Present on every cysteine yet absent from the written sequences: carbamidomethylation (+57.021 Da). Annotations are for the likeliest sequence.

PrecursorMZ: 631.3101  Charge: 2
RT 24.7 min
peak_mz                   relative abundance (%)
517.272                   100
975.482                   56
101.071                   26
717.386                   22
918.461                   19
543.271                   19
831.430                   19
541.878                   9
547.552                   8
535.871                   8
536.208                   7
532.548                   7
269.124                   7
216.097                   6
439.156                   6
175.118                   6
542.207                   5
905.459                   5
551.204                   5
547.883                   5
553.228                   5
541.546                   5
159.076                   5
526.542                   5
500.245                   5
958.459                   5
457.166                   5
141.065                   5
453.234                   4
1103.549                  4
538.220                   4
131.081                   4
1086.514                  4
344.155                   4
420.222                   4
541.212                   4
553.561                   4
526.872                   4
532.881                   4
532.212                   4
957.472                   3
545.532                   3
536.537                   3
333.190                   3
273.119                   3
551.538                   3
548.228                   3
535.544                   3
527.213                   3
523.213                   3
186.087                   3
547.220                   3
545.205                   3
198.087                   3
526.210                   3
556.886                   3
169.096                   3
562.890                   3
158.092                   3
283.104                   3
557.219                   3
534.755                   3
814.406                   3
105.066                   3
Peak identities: Imm-Q (101.07) | a2 (131.08) | b2-H2O (141.07) | y1-NH3 (158.09) | b2 (159.08) | y1 (175.12) | int QG (186.09) | int SQ-H2O (198.09) | int SQ (216.10) | b3-H2O (269.12) | int SQG (273.12) | y3 (333.19) | b4 (344.16) | y4 (420.22) | y5-NH3 (500.25) | y5 (517.27) | y11-H2O^2 (543.27) | y7 (717.39) | y8-NH3 (814.41) | y8 (831.43) | y9 (918.46) | y10-H2O (957.47) | y10-NH3 (958.46) | y10 (975.48) | y11-NH3 (1086.51) | y11 (1103.55)
First choice: ASQGSNSLPSSAR
Conf.: 99%
Molecular formula: C49H84N18O21
Theoretical neutral mass: 1260.6058 Da
Intensity explained: 67%
Residues whose order the peaks leave open: A1-S2, S7-L8, S11-A12

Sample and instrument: Species listed for the study: Mus musculus and Rattus norvegicus. Sample details: material: brain plasma membrane-enriched fraction; genotype: TRPC1 knockout; treatment: affinity purification with anti-TRPC1 antibodies (1A+1B); extract: solubilised in ComplexioLyte CL-91. Proteins were proteolysed with trypsin.